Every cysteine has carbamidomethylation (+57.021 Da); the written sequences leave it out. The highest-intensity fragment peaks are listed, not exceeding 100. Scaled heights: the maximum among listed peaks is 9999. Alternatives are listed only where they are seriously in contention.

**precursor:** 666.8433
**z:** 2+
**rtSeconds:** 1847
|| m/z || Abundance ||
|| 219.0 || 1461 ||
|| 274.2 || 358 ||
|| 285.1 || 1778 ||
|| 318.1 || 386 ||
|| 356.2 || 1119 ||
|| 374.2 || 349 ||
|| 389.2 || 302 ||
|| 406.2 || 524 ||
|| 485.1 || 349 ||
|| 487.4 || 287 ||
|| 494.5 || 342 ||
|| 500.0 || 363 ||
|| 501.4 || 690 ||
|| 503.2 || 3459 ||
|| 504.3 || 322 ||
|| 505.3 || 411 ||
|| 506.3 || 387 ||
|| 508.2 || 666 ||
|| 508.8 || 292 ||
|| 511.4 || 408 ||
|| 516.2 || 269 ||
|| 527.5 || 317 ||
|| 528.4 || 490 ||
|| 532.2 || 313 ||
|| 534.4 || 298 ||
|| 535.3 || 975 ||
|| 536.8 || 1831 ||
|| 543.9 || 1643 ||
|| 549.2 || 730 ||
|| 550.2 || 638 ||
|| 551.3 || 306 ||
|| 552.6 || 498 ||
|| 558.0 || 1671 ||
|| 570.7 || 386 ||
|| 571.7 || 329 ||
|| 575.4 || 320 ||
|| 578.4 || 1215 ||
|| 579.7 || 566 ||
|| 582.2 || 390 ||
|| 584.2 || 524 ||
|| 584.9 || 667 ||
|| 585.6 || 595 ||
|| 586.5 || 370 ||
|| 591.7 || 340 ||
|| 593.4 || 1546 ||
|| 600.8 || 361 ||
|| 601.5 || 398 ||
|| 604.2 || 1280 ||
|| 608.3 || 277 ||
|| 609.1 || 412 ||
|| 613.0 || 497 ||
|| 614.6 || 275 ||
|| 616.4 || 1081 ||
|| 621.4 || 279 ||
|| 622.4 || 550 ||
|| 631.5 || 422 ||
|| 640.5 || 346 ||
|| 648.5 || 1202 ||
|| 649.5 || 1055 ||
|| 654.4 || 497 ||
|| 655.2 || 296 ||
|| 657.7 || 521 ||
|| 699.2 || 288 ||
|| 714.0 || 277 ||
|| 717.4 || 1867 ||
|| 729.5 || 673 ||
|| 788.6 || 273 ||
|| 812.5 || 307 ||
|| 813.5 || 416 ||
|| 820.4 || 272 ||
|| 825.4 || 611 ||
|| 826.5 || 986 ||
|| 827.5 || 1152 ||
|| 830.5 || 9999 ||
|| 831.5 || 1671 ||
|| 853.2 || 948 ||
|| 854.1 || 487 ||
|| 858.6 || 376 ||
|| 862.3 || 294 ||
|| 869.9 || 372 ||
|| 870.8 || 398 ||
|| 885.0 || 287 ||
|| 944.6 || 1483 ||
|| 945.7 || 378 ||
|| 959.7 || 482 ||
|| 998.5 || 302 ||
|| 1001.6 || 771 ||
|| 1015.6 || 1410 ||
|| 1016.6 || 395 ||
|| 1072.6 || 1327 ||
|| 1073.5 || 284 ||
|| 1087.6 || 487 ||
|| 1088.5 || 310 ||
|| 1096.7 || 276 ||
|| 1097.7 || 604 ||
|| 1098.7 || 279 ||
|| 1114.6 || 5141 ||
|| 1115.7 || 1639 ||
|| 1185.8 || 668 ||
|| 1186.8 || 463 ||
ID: MNKTELINAVAE
Confidence: almost certain
Elemental formula: C56H97N15O20S
Mass error: -2.6 ppm
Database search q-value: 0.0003
Organism: Bacillus subtilis
Order not shown by the fragments: M1-N2
Identified fragments:
219.0  y2
318.1  y3
356.2  b3-H2O
374.2  b3
389.2  y4
503.2  y5
504.3  y5 isotope
535.3  y10-H2O²⁺
558.0  b10²⁺
593.4  b11²⁺
604.2  b5
616.4  y6
717.4  b6
729.5  y7
812.5  b7-H2O
813.5  b7-NH3
830.5  b7
831.5  b7 isotope
858.6  y8
944.6  b8
945.7  b8 isotope
998.5  b9-NH3
1015.6  b9
1016.6  b9 isotope
1087.6  y10
1088.5  y10 isotope
1114.6  b10
1115.7  b10 isotope
1185.8  b11
1186.8  b11 isotope

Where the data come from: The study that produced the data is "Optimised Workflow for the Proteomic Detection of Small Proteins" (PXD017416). Source organism: Bacillus subtilis subsp. subtilis str. 168. Conditions of this sample: strain: 168 trp+; material: cells (intracellular proteins); extract: Arg-C digest; method: LTQ Orbitrap Elite, CID. These are CID spectra. Fragment m/z values are accurate only to about 0.5.